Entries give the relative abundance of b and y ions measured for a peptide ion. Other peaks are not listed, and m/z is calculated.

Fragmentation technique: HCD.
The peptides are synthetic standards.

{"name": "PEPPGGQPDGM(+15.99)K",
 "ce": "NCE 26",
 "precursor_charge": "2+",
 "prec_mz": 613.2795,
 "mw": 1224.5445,
 "mz": [999.46, 902.40, 663.31, 564.75, 563.25, 500.23, 451.71, 351.17, 324.16, 227.10, 147.11],
 "height": [9, 3, 1, 1, 1, 100, 2, 2, 1, 10, 1],
 "assignment": ["y10", "y9", "b7", "y11²⁺", "y5", "y10²⁺", "y9²⁺", "y3", "b3", "b2", "y1"]}

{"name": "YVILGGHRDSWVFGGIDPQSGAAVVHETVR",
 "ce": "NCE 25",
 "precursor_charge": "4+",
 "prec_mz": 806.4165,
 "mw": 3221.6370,
 "mz": [1383.72, 1350.71, 1192.59, 1125.60, 987.51, 985.50, 970.01, 950.14, 949.81, 936.97, 920.47, 912.12, 893.11, 879.46, 846.94, 839.47, 828.42, 828.42, 822.92, 818.43, 794.41, 789.92, 776.39, 765.90, 740.41, 740.40, 733.37, 692.36, 675.86, 642.83, 641.34, 627.33, 613.98, 549.79, 504.28, 491.28, 376.22, 263.14, 175.12],
 "height": [10, 13, 13, 25, 26, 11, 18, 23, 18, 54, 68, 22, 13, 19, 48, 19, 15, 15, 18, 20, 24, 15, 13, 24, 46, 46, 37, 51, 100, 19, 29, 9, 16, 10, 9, 11, 32, 48, 14],
 "assignment": ["b12", "y13", "b23²⁺", "y11", "y28³⁺", "b18²⁺", "y19²⁺", "b27³⁺", "y27³⁺", "b17²⁺", "y18²⁺", "y26³⁺", "y25³⁺", "b16²⁺", "y17²⁺", "y7", "b24³⁺", "y23³⁺", "b15²⁺", "y16²⁺", "b14²⁺", "y15²⁺", "y22³⁺", "b13²⁺", "b7", "y6", "y14²⁺", "b12²⁺", "y13²⁺", "b11²⁺", "y5", "y12²⁺", "y18³⁺", "b10²⁺", "y4", "y9²⁺", "b3", "b2", "y1"]}

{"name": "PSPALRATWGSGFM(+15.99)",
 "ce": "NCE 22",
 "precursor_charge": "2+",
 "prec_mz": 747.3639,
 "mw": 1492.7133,
 "mz": [1396.67, 1328.67, 1309.64, 1212.58, 1181.61, 1141.55, 1124.58, 1037.55, 1028.46, 980.53, 872.36, 801.32, 794.45, 700.28, 698.84, 693.40, 664.84, 655.32, 622.37, 591.31, 514.20, 466.27, 457.18, 370.14, 353.18, 313.12, 185.09, 166.05],
 "height": [1, 12, 18, 3, 7, 4, 12, 8, 6, 21, 4, 5, 14, 18, 7, 5, 23, 100, 7, 4, 21, 4, 9, 11, 3, 8, 14, 22],
 "assignment": ["y13", "b13", "y12", "y11", "b12", "y10", "b11", "b10", "y9", "b9", "y8", "y7", "b8", "y6", "y13²⁺", "b7", "b13²⁺", "y12²⁺", "b6", "b12²⁺", "y5", "b5", "y4", "y3", "b4", "y2", "b2", "y1"]}

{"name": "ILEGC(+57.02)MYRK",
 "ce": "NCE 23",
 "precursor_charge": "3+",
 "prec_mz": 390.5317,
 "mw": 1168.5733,
 "mz": [943.41, 814.37, 757.35, 597.32, 528.75, 512.24, 472.21, 466.28, 407.69, 379.18, 303.21, 227.18, 147.11],
 "height": [3, 17, 3, 8, 100, 1, 79, 6, 22, 4, 3, 10, 2],
 "assignment": ["y7", "y6", "y5", "y4", "y8²⁺", "b8²⁺", "y7²⁺", "y3", "y6²⁺", "y5²⁺", "y2", "b2", "y1"]}

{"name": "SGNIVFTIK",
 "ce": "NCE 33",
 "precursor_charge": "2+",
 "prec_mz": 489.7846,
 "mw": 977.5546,
 "mz": [891.53, 834.51, 720.47, 618.32, 607.38, 508.31, 471.26, 446.27, 372.19, 361.24, 260.20, 259.10, 147.11, 145.06],
 "height": [8, 13, 30, 5, 100, 73, 9, 2, 19, 37, 28, 72, 61, 39],
 "assignment": ["y8", "y7", "y6", "b6", "y5", "y4", "b5", "y8²⁺", "b4", "y3", "y2", "b3", "y1", "b2"]}

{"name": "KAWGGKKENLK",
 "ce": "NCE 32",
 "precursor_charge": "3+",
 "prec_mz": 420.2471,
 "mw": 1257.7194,
 "mz": [873.52, 816.49, 631.38, 628.36, 565.82, 556.81, 530.30, 503.28, 500.27, 443.25, 437.26, 374.24, 260.20, 200.14, 147.11],
 "height": [83, 10, 39, 19, 77, 15, 42, 41, 30, 18, 42, 15, 20, 17, 100],
 "assignment": ["y8", "y7", "y5", "b6", "y10²⁺", "b10²⁺", "y9²⁺", "y4", "b9²⁺", "b8²⁺", "y8²⁺", "y3", "y2", "b2", "y1"]}

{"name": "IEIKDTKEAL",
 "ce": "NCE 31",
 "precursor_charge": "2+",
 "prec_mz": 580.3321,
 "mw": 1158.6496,
 "mz": [804.45, 676.35, 523.79, 514.78, 459.27, 243.13, 203.14, 132.10],
 "height": [12, 9, 14, 13, 17, 100, 8, 22],
 "assignment": ["y7", "y6", "y9²⁺", "b9²⁺", "y8²⁺", "b2", "y2", "y1"]}